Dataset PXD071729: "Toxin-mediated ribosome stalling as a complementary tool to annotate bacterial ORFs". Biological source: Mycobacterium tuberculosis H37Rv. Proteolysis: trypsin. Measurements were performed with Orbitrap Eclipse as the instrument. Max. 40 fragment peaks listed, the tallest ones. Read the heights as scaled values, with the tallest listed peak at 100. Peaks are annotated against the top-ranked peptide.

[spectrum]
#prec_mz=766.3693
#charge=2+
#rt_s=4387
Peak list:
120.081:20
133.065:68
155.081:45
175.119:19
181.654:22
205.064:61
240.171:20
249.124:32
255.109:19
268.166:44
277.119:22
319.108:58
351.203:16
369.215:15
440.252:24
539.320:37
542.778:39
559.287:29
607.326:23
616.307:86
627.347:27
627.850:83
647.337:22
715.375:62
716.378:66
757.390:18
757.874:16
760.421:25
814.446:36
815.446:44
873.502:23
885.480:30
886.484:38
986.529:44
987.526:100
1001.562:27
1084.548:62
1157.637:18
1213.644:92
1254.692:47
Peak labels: 647.34 y6+, 760.42 y7+, 873.50 y8+, 1001.56 y10+, 1213.64 y12+, 607.33 y12++, 205.06 b2+, 319.11 b3+, 255.11 b3-CH4SO+
Sequences that fit:
* M[+15.9949]GNPDGALIDNALSK, moderate